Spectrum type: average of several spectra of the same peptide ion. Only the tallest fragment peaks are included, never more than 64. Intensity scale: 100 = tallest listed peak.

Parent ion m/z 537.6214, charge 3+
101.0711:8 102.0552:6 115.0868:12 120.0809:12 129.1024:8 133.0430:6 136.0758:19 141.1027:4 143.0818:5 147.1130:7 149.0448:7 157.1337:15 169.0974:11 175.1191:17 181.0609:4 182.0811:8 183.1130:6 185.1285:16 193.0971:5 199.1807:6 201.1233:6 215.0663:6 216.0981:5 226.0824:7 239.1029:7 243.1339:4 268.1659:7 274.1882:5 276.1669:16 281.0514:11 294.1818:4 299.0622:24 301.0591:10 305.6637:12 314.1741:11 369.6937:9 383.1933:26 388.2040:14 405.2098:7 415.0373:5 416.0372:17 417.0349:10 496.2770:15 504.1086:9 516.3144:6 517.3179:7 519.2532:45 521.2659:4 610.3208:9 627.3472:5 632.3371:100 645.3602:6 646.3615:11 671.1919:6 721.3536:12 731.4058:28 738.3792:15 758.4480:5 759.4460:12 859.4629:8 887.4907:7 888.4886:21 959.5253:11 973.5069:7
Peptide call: AAPAVDLNQVLNETR (very high)
Calculated mass: 1609.8424 Da | Share of listed intensity explained: 42% | Backbone bonds with an ion: 9 of 14 | Species: Homo sapiens | Stretches of unproven order: P3-L7
Marked peaks:
| m/z | ion |
|---|---|
| 101.0711 | imm. Q |
| 102.0552 | imm. E |
| 115.0868 | a2 |
| 143.0818 | b2 |
| 175.1191 | y1 |
| 268.1659 | PAV internal |
| 276.1669 | y2 |
| 383.1933 | PAVD internal |
| 405.2098 | y3 |
| 496.2770 | PAVDL internal |
| 519.2532 | y4 |
| 610.3208 | PAVDLN internal |
| 632.3371 | y5 |
| 731.4058 | y6 |
| 859.4629 | y7 |
| 973.5069 | y8 |

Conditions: Species of origin: Homo sapiens. Fragmentation | HCD.